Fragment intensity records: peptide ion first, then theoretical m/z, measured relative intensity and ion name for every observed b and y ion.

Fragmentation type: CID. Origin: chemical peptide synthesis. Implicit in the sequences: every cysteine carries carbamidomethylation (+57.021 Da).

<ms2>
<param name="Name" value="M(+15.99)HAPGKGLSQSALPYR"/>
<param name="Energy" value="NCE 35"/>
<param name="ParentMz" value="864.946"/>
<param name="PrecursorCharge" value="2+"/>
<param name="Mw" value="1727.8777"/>
<m_z>285.1016 338.1823 356.1387 435.2350 548.3191 638.3079 687.3804 706.3882 722.8990 791.4285 808.4134 834.4468 921.4789 1034.5629 1091.5844 1219.6793 1276.7008 1294.6572 1373.7535 1444.7906</m_z>
<intensity>12 2 26 21 5 5 21 5 45 5 2 62 12 5 31 5 5 12 100 19</intensity>
<label>"b2" "y2" "b3" "y3" "y4" "b6" "y13++" "y6" "y14++" "y15++" "b8" "y7" "y8" "y9" "y10" "y11" "y12" "b13" "y13" "y14"</label>
</ms2>

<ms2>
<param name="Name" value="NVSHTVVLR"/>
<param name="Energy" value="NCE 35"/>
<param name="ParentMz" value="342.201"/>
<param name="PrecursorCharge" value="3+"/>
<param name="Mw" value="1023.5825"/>
<m_z>194.1394 214.1186 288.2030 319.6665 387.2714 406.2429 455.7771</m_z>
<intensity>2 12 4 1 7 100 8</intensity>
<label>"y3++" "b2" "y2" "b6++" "y3" "y7++" "y8++"</label>
</ms2>

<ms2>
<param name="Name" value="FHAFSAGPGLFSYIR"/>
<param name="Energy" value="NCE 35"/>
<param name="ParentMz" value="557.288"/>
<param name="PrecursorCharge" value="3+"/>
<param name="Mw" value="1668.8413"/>
<m_z>175.1190 285.1346 288.2030 343.1870 356.1717 399.7291 408.1954 428.2398 451.2664 493.2481 503.2401 505.2769 538.2984 540.7955 566.7823 584.3115 610.2984 657.8457 661.3093 685.3668 691.8300 693.3643 718.3307 748.3721 798.4509 855.4723 872.4050 952.5251 985.4890</m_z>
<intensity>2 3 6 15 1 3 1 3 20 100 4 15 30 3 32 1 25 2 7 76 9 4 16 13 6 5 14 1 10</intensity>
<label>"y1" "b2" "y2" "y5++" "b3" "y6++" "b8++" "y7++" "y3" "b10++" "b4" "y9++" "y4" "y10++" "b11++" "y11++" "b12++" "y12++" "b6" "y5" "b13++" "y13++" "b7" "b14++" "y6" "y7" "b9" "y8" "b10"</label>
</ms2>